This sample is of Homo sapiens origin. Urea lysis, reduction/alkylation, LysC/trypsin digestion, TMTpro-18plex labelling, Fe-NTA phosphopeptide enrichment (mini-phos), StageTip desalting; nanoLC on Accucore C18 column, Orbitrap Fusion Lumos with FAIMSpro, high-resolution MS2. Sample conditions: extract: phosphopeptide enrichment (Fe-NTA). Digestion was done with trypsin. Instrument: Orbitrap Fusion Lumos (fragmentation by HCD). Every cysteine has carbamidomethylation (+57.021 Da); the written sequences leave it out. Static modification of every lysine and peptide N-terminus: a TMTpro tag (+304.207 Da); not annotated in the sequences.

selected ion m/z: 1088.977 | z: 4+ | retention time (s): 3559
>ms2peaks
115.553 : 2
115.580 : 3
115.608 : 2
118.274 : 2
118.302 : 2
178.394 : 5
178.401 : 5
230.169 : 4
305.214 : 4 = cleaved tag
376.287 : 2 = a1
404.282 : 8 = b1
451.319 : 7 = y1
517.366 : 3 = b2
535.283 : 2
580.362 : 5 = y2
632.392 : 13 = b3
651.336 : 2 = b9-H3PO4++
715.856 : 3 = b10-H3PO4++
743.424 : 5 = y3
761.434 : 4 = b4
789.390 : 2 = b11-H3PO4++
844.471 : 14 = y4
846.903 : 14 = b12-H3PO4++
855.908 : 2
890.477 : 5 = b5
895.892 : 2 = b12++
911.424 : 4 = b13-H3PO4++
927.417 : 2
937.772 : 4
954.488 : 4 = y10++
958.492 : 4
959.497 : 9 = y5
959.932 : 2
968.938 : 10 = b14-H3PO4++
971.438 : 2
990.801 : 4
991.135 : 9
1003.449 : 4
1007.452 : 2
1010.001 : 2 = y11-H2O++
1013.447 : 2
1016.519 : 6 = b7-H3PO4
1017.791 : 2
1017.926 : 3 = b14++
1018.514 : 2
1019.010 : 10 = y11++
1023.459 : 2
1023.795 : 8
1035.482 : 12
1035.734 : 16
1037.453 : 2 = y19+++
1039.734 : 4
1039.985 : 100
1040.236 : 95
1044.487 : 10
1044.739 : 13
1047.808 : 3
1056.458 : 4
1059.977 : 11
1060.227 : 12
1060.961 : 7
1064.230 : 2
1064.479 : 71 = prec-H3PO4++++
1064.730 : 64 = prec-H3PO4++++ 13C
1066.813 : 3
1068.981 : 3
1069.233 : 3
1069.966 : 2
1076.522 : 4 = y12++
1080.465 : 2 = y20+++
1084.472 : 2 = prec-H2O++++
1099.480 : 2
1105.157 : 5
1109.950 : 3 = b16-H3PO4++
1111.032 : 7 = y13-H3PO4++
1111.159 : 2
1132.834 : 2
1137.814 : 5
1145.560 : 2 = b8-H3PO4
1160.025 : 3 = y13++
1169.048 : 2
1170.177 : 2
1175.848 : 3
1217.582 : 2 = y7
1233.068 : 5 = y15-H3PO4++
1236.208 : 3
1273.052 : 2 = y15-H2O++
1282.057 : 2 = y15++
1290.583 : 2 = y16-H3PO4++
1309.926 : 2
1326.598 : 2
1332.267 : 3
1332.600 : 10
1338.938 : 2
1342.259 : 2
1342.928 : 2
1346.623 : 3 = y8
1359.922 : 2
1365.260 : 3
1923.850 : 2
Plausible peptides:
1) VLDEEGS[+79.9663]EREFDEDS[+79.9663]DEKEEEEDTYEK (99%)
Formula: C158[13C]21H275N35[15N]6O79P2; Theoretical neutral mass: 4351.8764 Da; Bond coverage: 19 of 26; Protein: 17S U2 SnRNP complex component HTATSF1 (HTATSF1, O43719)